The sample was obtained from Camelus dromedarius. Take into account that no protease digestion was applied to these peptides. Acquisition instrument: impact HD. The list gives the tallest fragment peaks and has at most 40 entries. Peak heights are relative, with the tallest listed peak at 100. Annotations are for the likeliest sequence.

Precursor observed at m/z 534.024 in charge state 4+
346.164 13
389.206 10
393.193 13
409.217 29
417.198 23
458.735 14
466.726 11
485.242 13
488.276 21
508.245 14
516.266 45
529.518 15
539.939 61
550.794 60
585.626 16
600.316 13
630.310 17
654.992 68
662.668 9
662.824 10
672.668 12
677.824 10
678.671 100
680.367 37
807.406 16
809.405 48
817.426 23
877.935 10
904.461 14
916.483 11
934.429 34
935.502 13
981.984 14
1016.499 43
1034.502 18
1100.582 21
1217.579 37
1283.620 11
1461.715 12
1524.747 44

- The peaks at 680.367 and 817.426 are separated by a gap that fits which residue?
  A gap of 137.059 fits histidine (H), residue mass 137.059.

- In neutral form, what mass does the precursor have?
  2132.067 Da, the result of (m/z minus 1.00728) times 4.

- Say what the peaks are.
  - y6, 680.367
- y7 +H, 817.426
- y7++, 409.217
- y10 +PSV, 1100.582
- y10++, 550.794
- y15++, 809.405
- y15+++, 539.939
- y16++ +H, 877.935
- y16+++, 585.626
- y18++ +AH, 981.984
- y18+++, 654.992
- y19+++ +A, 678.671
- b8++, 393.193
- b9++ +F, 466.726
- b12 +TPS, 1217.579
- b14+++ +VH, 485.242
- b15 +A, 1524.747
- b10-H2O++, 508.245
- prec-H2O++++, 529.518
- AHH internal, 346.164

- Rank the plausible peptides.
  VAAHHPGDFTPSVHASLDKF - 99%

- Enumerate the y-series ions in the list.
  y6, y7, y10, y15, y16, y18 and y19.

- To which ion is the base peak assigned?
  m/z 678.671 represents y19+++, namely the last 19 residues (AAHHPGDFTPSVHASLDKF), charge 3+.